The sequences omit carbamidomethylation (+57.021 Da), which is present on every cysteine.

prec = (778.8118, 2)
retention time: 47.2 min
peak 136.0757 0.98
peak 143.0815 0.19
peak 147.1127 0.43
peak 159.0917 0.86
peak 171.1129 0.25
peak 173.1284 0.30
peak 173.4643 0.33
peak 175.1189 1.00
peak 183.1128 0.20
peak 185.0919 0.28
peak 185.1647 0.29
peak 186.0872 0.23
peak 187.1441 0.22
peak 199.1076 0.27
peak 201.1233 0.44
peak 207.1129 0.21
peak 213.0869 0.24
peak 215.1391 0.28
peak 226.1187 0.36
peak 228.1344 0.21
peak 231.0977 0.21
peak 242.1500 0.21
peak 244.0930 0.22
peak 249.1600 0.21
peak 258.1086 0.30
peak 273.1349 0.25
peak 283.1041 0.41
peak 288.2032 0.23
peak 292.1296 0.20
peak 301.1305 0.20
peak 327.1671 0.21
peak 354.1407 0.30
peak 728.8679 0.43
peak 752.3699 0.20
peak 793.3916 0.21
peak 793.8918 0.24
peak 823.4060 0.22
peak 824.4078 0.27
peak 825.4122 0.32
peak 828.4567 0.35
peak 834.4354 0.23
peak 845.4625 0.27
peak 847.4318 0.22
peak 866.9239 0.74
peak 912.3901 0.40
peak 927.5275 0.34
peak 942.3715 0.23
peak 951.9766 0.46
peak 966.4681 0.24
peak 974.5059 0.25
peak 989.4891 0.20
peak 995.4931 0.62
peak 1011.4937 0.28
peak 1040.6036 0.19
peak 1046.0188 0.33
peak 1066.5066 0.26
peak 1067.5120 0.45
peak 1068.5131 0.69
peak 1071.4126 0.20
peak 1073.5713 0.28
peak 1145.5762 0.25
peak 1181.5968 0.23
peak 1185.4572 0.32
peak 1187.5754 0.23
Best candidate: ANWNENCCFWR
Chance of being right: 0.85
Other possibilities: none in contention
Modifications: only the fixed ones
Calculated mass: 1555.6085 Da
Error: +0.3 ppm
Neutral mass: 1555.609 Da
Order not fixed by the main ion series: A1-N2, N6-W10
Identified fragments:
peak 136.0757 0.98 ?
peak 143.0815 0.19 ?
peak 147.1127 0.43 ?
peak 159.0917 0.86 immonium W
peak 171.1129 0.25 ?
peak 173.1284 0.30 ?
peak 173.4643 0.33 ?
peak 175.1189 1.00 y1
peak 183.1128 0.20 ?
peak 185.0919 0.28 ?
peak 185.1647 0.29 ?
peak 186.0872 0.23 b2
peak 187.1441 0.22 ?
peak 199.1076 0.27 ?
peak 201.1233 0.44 ?
peak 207.1129 0.21 ?
peak 213.0869 0.24 ?
peak 215.1391 0.28 ?
peak 226.1187 0.36 ?
peak 228.1344 0.21 ?
peak 231.0977 0.21 ?
peak 242.1500 0.21 ?
peak 244.0930 0.22 ?
peak 249.1600 0.21 ?
peak 258.1086 0.30 ?
peak 273.1349 0.25 ?
peak 283.1041 0.41 ?
peak 288.2032 0.23 ?
peak 292.1296 0.20 ?
peak 301.1305 0.20 ?
peak 327.1671 0.21 ?
peak 354.1407 0.30 ?
peak 728.8679 0.43 ?
peak 752.3699 0.20 ?
peak 793.3916 0.21 ?
peak 793.8918 0.24 ?
peak 823.4060 0.22 ?
peak 824.4078 0.27 ?
peak 825.4122 0.32 ?
peak 828.4567 0.35 ?
peak 834.4354 0.23 ?
peak 845.4625 0.27 ?
peak 847.4318 0.22 ?
peak 866.9239 0.74 ?
peak 912.3901 0.40 ?
peak 927.5275 0.34 ?
peak 942.3715 0.23 y6
peak 951.9766 0.46 ?
peak 966.4681 0.24 ?
peak 974.5059 0.25 ?
peak 989.4891 0.20 ?
peak 995.4931 0.62 ?
peak 1011.4937 0.28 ?
peak 1040.6036 0.19 ?
peak 1046.0188 0.33 ?
peak 1066.5066 0.26 ?
peak 1067.5120 0.45 ?
peak 1068.5131 0.69 ?
peak 1071.4126 0.20 y7
peak 1073.5713 0.28 ?
peak 1145.5762 0.25 ?
peak 1181.5968 0.23 ?
peak 1185.4572 0.32 y8
peak 1187.5754 0.23 ?

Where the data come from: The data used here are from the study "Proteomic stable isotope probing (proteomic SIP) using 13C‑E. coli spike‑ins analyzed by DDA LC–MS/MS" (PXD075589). The sample: organism: mouse gut microbiome with Escherichia coli spike-in; material: feces peptides spiked with E. coli peptides; treatment: 13C-labeled E. coli peptide spike-in; dose: 2 atom% 13C. For digestion, trypsin was used. Which instrument and fragmentation? Orbitrap Fusion and HCD.